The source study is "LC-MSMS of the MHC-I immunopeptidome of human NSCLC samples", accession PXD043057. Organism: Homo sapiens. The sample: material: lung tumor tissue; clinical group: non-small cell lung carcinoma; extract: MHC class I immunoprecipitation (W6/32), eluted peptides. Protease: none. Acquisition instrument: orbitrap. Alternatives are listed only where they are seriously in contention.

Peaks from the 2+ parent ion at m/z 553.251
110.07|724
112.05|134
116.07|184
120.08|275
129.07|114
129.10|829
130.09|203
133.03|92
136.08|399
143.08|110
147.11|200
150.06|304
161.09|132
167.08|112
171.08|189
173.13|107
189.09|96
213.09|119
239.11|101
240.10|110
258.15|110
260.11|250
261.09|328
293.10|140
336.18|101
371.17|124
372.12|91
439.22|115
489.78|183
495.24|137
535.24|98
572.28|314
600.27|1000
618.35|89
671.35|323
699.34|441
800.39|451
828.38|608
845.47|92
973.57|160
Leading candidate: GQREEVEQM - near certain, 99%
Molecular formula: C43H72N14O18S; From protein: Hsp70-binding protein 1 (HSPBP1, Q9NZL4); Protein positions: 85-93; Measured neutral mass: 1104.487 Da; Order taken from the database: G1-E5
Annotated peaks: 150.06 y1 | 260.11 y2-H2O | 261.09 y2-NH3 | 572.28 a5 | 600.27 b5 | 671.35 a6 | 699.34 b6 | 800.39 a7 | 828.38 b7